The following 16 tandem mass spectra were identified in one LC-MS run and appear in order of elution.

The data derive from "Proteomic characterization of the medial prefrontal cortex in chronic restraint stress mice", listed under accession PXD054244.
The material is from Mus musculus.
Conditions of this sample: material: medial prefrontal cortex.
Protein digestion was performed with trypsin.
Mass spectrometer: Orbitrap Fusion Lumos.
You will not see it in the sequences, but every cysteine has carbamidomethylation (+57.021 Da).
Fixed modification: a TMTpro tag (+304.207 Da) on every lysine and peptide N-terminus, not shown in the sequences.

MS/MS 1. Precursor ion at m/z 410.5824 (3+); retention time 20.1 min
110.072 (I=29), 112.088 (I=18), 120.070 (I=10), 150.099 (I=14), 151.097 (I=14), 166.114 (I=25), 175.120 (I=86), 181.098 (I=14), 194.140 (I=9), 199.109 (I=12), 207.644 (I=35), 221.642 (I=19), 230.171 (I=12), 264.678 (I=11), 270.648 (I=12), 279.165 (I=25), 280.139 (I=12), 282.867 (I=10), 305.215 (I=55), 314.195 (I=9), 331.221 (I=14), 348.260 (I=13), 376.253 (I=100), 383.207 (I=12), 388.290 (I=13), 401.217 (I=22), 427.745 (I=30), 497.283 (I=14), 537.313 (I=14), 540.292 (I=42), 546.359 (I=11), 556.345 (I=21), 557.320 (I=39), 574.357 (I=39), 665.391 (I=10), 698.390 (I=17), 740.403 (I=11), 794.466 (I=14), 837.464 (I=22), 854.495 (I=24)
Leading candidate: APTVPERR
Reliability: 0.99
Runners-up: none close
Elemental formula: C47[13C]7H93N15[15N]2O15
Error: +3.3 ppm
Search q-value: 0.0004
Neutral mass: 1228.725 Da
Peaks accounted for:
immonium R-NH3	112.088
y2^2+	166.114
y1	175.120
internal PT-H2O	181.098
internal PT	199.109
y4-NH3^2+	270.648
y4^2+	279.165
whole tag	305.215
y2-NH3	314.195
y2	331.221
a1	348.260
b1	376.253
internal PER	383.207
y7^2+	427.745
y4-NH3	540.292
a3	546.359
b3-H2O	556.345
y4	557.320
b3	574.357
y6-NH3	740.403
y7-NH3	837.464
y7	854.495

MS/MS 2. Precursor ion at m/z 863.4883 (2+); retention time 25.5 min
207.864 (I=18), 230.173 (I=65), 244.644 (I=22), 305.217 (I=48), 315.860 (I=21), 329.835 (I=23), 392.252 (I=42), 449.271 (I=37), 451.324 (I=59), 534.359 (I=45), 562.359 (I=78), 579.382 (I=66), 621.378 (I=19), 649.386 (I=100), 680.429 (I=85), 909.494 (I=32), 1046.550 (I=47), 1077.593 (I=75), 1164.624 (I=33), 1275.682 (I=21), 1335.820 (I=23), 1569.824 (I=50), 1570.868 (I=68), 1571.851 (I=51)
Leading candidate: SGLSPANDTGAK
Reliability: 0.99
Runners-up: none close
Elemental formula: C61[13C]14H126N16[15N]4O25
Error: +3.8 ppm
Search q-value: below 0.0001
Neutral mass: 1724.962 Da
Peaks accounted for:
whole tag	305.217
b1	392.252
b2	449.271
y1	451.324
a3	534.359
b3	562.359
y3	579.382
b4	649.386
y4	680.429
y6	909.494
b8	1046.550
y8	1077.593
y9	1164.624

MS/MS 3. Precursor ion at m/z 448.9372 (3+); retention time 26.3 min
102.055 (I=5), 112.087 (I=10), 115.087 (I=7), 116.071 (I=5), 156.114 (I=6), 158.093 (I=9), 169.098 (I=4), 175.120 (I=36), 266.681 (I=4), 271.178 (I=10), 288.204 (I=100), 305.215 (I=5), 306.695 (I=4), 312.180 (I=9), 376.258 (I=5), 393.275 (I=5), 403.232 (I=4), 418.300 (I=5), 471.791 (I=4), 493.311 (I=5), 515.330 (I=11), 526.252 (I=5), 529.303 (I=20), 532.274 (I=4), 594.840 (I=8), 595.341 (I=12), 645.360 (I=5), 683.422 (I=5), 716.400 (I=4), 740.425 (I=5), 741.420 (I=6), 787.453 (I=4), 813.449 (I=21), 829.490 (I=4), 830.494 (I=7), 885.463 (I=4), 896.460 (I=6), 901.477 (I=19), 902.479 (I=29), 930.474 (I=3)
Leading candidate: ARPALEDLR
Reliability: 0.99
Runners-up: none close
Elemental formula: C52[13C]7H102N16[15N]2O17
Error: +3.8 ppm
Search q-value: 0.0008
Neutral mass: 1343.790 Da
Peaks accounted for:
immonium E	102.055
immonium R-NH3	112.087
y1-NH3	158.093
internal PA	169.098
y1	175.120
b2^2+	266.681
y2-NH3	271.178
y2	288.204
whole tag	305.215
b3-NH3^2+	306.695
y3	403.232
b6^2+	471.791
b2-NH3	515.330
internal PALED	526.252
b7^2+	529.303
y4	532.274
y5	645.360
b4-NH3	683.422
y6	716.400
y7	813.449

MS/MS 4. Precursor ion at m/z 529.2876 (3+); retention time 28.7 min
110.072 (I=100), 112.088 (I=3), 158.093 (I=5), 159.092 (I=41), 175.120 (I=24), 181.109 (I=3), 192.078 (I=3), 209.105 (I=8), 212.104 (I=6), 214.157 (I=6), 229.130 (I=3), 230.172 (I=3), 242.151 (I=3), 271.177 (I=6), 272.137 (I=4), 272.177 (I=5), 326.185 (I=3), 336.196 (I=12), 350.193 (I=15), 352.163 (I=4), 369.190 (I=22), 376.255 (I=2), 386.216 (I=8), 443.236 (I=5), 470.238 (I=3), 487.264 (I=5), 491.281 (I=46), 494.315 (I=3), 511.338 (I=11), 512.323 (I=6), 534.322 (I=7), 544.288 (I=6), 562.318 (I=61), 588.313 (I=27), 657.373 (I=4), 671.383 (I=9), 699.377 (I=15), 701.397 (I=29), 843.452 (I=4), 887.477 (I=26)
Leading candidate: ADAHWITTPNR
Reliability: 0.99
Runners-up: none close
Elemental formula: C64[13C]7H109N19[15N]2O20
Error: +4.8 ppm
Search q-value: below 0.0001
Neutral mass: 1584.841 Da
Peaks accounted for:
immonium H	110.072
immonium R-NH3	112.088
y1-NH3	158.093
immonium W	159.092
y1	175.120
internal AH-CO	181.109
internal AH	209.105
internal PN	212.104
y2-NH3	272.137
b4^2+	350.193
y3-NH3	369.190
b1	376.255
y3	386.216
b5^2+	443.236
y4-NH3	470.238
y4	487.264
b2	491.281
a3	534.322
b3	562.318
y5	588.313
a4	671.383
b4	699.377
y6	701.397
y7	887.477

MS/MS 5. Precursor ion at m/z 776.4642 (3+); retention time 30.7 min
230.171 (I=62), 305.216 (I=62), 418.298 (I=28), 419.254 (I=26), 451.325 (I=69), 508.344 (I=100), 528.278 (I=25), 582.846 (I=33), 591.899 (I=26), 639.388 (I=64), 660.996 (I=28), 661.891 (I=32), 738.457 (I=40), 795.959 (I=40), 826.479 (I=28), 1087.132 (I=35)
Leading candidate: NKEPSTGPVAVMGK
Reliability: 0.99
Runners-up: none close
Elemental formula: C84[13C]21H178N20[15N]6O29S
Error: +8.9 ppm
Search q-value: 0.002
Neutral mass: 2326.371 Da
Peaks accounted for:
whole tag	305.216
b1	419.254
y1	451.325
y2	508.344
b5^2+	582.846
y3	639.388
b7^2+	661.891
y4	738.457

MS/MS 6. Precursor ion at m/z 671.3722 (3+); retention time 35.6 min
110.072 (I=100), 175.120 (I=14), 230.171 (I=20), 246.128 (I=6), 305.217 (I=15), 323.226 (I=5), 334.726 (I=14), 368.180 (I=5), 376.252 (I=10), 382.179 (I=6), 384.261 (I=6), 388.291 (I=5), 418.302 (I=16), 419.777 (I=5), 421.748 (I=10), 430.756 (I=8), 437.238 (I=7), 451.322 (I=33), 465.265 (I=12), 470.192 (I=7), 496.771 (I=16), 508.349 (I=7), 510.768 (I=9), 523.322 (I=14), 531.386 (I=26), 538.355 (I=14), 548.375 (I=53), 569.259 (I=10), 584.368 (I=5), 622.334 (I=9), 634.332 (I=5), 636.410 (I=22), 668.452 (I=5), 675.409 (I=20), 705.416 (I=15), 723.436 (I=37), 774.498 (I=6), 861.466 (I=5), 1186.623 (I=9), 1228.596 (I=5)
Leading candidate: AFLSHCLESDPK
Reliability: 0.90
Runners-up: none close
Elemental formula: C77[13C]14H144N18[15N]4O26S
Error: +12.6 ppm
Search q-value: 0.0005
Neutral mass: 2011.095 Da
Peaks accounted for:
immonium H	110.072
whole tag	305.217
b1	376.252
b5-H2O^2+	421.748
b5^2+	430.756
y1	451.322
b6^2+	510.768
b2	523.322
y2	548.375
b3	636.410
b4	723.436
y5-H2O	861.466

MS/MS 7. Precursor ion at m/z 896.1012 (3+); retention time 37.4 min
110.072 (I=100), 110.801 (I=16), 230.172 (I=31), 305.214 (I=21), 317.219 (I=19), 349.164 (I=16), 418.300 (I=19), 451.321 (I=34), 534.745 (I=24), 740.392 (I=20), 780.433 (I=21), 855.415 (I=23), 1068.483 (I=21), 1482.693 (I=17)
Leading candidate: ICSCNEIEGDLHVDCEK
Reliability: 0.90
Runners-up: none close
Elemental formula: C98[13C]14H182N26[15N]4O39S3
Error: +4.6 ppm
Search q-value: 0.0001
Neutral mass: 2685.282 Da
Peaks accounted for:
immonium H	110.072
whole tag	305.214
b1	418.300
y1	451.321
y3	740.392
y4	855.415
b6	1068.483

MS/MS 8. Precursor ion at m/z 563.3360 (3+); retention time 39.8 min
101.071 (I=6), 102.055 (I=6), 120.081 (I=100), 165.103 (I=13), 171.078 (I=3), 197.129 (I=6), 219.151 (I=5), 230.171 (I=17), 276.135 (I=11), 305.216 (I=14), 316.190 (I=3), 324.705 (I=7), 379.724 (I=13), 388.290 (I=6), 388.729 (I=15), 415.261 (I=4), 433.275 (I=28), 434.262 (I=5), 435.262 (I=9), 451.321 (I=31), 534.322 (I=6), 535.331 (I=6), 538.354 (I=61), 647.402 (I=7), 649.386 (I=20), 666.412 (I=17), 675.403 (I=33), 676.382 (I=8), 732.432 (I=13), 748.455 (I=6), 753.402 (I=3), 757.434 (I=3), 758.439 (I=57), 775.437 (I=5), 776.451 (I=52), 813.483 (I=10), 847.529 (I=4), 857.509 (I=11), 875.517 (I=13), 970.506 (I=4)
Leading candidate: QELTVFQSK
Reliability: 0.99
Runners-up: none close
Elemental formula: C64[13C]14H128N14[15N]4O22
Error: +3.6 ppm
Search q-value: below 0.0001
Neutral mass: 1686.986 Da
Peaks accounted for:
immonium Q	101.071
immonium E	102.055
immonium F	120.081
internal FQ	276.135
whole tag	305.216
y3-H2O^2+	324.705
b1	433.275
y1	451.321
a2	534.322
y2	538.354
a3	647.402
y3-NH3	649.386
y3	666.412
b3	675.403
a4	748.455
b4-H2O	758.439
b4	776.451
y4	813.483
a5	847.529
b5-H2O	857.509
b5	875.517

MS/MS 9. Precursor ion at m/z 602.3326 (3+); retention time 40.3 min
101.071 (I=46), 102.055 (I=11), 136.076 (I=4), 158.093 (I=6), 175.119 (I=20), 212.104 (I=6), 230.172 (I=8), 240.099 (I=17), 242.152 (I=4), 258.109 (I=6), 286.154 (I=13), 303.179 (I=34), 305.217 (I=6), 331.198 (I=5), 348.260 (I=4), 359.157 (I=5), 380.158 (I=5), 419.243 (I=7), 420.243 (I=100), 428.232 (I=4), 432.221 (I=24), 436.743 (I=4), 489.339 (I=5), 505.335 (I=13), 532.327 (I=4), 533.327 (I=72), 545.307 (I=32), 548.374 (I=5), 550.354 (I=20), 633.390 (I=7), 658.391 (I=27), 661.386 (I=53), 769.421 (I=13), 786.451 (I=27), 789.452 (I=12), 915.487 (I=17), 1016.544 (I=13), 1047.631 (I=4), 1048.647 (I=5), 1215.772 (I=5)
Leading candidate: DIQQTEQLIEQR
Reliability: 0.99
Runners-up: none close
Elemental formula: C70[13C]7H130N20[15N]2O27
Error: +6.0 ppm
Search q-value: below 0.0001
Neutral mass: 1803.976 Da
Peaks accounted for:
immonium Q	101.071
immonium E	102.055
y1-NH3	158.093
y1	175.119
internal EQ-H2O	240.099
internal IQ	242.152
internal EQ	258.109
y2-NH3	286.154
y2	303.179
whole tag	305.217
internal QTE	359.157
b1	420.243
y3	432.221
a2	505.335
b2	533.327
y4	545.307
a3	633.390
y5	658.391
b3	661.386
y6-NH3	769.421
y6	786.451
b4	789.452
y7	915.487
y8	1016.544

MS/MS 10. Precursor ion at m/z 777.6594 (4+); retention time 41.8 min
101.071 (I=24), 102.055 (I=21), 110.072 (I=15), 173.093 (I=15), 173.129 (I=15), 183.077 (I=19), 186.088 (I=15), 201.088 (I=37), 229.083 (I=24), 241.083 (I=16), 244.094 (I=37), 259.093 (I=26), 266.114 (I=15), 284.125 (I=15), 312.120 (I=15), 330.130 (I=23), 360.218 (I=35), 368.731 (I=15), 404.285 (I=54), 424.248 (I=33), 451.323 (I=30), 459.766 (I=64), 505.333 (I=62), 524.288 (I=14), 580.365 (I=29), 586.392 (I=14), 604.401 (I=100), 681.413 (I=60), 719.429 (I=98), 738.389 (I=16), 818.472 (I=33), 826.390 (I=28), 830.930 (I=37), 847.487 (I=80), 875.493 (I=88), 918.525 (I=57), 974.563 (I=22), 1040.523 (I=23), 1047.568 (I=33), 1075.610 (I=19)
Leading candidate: VTVDQAEEATVGQAEEATVGHTEK
Reliability: 0.99
Runners-up: none close
Elemental formula: C119[13C]14H217N31[15N]4O49
Error: +5.4 ppm
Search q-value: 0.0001
Neutral mass: 3106.608 Da
Peaks accounted for:
immonium Q	101.071
immonium E	102.055
immonium H	110.072
internal AT	173.093
internal AE-H2O	183.077
internal GQ	186.088
internal AE	201.088
internal EE-H2O	241.083
internal DQ	244.094
internal EE	259.093
internal AEE-H2O	312.120
internal AEE	330.130
b1	404.285
y1	451.323
b2	505.333
y2	580.365
b3-H2O	586.392
b3	604.401
y3	681.413
b4	719.429
y11^2+	738.389
y4	818.472
y13^2+	830.930
b5	847.487
y5	875.493
b6	918.525
y6	974.563
b7	1047.568
y7	1075.610

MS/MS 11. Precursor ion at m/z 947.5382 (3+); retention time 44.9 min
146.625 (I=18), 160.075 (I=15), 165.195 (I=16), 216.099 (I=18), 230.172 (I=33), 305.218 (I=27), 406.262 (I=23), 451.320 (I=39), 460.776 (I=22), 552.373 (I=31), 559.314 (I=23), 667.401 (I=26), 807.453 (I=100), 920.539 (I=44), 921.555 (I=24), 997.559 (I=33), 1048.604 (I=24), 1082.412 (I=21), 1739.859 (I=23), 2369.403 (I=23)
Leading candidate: TVTSGGIQSVLPASQLGSSVDTK
Reliability: 0.90
Runners-up: none close
Elemental formula: C110[13C]14H212N28[15N]4O42
Error: +4.9 ppm
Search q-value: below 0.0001
Neutral mass: 2839.593 Da
Peaks accounted for:
internal QS	216.099
whole tag	305.218
b1	406.262
y1	451.320
y2	552.373
y3	667.401
b6	807.453
b7	920.539
y7	997.559
b8	1048.604

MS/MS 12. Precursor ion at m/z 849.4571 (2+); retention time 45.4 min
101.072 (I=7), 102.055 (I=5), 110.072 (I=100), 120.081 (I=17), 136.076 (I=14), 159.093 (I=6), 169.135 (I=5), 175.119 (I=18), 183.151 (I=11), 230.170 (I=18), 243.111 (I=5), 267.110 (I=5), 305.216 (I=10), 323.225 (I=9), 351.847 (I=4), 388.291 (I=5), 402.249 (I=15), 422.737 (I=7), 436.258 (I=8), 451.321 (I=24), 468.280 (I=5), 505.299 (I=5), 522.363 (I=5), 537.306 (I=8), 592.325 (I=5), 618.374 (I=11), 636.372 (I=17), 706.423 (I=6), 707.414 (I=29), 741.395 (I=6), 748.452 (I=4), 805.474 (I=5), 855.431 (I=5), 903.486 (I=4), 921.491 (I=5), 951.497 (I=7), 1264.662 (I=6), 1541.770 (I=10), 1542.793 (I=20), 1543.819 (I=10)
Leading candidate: EALESSLFDVQR
Reliability: 0.99
Runners-up: none close
Elemental formula: C68[13C]7H121N17[15N]2O25
Error: +2.3 ppm
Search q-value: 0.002
Neutral mass: 1696.900 Da
Peaks accounted for:
immonium Q	101.072
immonium E	102.055
immonium F	120.081
y1	175.119
whole tag	305.216
y3	402.249
b2	505.299
b6-H2O	903.486
b6	921.491
y8	951.497
y11	1264.662

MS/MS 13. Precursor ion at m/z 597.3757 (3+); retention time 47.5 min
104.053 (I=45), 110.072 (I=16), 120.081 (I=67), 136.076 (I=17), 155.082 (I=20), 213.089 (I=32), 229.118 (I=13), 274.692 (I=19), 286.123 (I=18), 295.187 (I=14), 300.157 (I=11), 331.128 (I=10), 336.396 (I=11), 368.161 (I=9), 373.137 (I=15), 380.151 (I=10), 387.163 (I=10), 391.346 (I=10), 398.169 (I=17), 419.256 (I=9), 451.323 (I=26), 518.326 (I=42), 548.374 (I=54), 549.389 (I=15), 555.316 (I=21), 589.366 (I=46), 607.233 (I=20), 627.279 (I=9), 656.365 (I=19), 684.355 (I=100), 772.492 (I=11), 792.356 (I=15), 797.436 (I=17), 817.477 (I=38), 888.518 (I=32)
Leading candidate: NVALDALQLPK
Reliability: 0.99
Runners-up: none close
Elemental formula: C69[13C]14H142N16[15N]4O22
Error: +5.2 ppm
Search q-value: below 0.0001
Neutral mass: 1789.105 Da
Peaks accounted for:
y2^2+	274.692
internal ALD	300.157
b1	419.256
y1	451.323
b2	518.326
y2	548.374
b3	589.366
y4-NH3	772.492
b5	817.477
b6	888.518

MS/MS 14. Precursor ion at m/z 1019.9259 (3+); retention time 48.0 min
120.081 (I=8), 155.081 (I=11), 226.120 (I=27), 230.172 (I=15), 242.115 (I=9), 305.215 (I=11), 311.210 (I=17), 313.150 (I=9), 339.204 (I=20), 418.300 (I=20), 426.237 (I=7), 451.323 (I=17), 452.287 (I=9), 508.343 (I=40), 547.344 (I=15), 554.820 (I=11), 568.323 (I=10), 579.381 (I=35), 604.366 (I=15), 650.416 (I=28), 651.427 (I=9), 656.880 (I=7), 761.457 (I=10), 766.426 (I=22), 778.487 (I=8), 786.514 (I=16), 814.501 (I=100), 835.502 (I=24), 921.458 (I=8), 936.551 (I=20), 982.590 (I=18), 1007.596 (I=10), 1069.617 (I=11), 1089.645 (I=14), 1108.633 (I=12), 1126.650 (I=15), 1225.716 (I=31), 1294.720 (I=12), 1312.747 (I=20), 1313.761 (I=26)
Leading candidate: LEGPLPASGVSPGAIVTVTATGQAAGK
Reliability: 0.99
Runners-up: none close
Elemental formula: C123[13C]14H231N31[15N]4O42
Error: +6.3 ppm
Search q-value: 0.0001
Neutral mass: 3056.756 Da
Peaks accounted for:
internal GP	155.081
internal PGA	226.120
internal SPG	242.115
whole tag	305.215
internal PASG	313.150
internal PGAI	339.204
b1	418.300
y1	451.323
y2	508.343
b2	547.344
y9^2+	554.820
y3	579.381
b3	604.366
y4	650.416
y5-NH3	761.457
y5	778.487
b5	814.501
y6	835.502
y7	936.551
b7	982.590
y8	1007.596
b8	1069.617
y9	1108.633
b9	1126.650
b10	1225.716
b11	1312.747
b11 13C	1313.761

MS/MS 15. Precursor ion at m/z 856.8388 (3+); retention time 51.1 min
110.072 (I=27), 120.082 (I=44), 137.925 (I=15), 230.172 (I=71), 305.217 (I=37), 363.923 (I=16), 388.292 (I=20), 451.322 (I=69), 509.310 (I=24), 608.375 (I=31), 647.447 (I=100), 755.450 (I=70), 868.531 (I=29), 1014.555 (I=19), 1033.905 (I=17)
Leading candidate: GFVFITFKEEDPVK
Reliability: 0.90
Runners-up: none close
Elemental formula: C104[13C]21H193N19[15N]6O31
Error: +4.9 ppm
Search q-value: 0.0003
Neutral mass: 2567.495 Da
Peaks accounted for:
immonium F	120.082
whole tag	305.217
y1	451.322
b2	509.310
b3	608.375
y3	647.447
b4	755.450
b5	868.531

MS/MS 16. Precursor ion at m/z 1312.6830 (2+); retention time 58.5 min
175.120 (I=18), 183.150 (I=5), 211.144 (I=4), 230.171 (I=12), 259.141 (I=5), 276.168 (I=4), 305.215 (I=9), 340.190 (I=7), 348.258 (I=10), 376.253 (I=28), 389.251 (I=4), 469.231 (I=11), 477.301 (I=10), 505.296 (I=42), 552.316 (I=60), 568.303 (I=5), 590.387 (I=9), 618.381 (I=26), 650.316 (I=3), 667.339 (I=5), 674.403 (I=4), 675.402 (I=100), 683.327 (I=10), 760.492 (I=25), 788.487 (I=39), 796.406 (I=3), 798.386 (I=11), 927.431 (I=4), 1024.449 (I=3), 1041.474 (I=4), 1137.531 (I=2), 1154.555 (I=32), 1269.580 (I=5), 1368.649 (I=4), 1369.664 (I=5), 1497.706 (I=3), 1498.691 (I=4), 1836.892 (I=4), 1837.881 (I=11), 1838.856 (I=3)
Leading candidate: AELGIPLEEVDLNEMDYLTR
Reliability: 0.99
Runners-up: none close
Elemental formula: C109[13C]7H187N25[15N]2O39S
Error: +5.3 ppm
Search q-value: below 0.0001
Neutral mass: 2623.351 Da
Peaks accounted for:
y1	175.120
internal IP-CO	183.150
internal IP	211.144
y2-NH3	259.141
y2	276.168
whole tag	305.215
internal PLE	340.190
a1	348.258
b1	376.253
y3	389.251
internal PLEE	469.231
a2	477.301
b2	505.296
y4	552.316
internal PLEEV	568.303
a3	590.387
b3	618.381
y5-NH3	650.316
y5	667.339
b4	675.402
internal PLEEVD	683.327
a5	760.492
b5	788.487
y6	798.386
y7	927.431
y8-NH3	1024.449
y8	1041.474
y9-NH3	1137.531
y9	1154.555
y10	1269.580
y11	1368.649
y11 13C	1369.664
y12	1497.706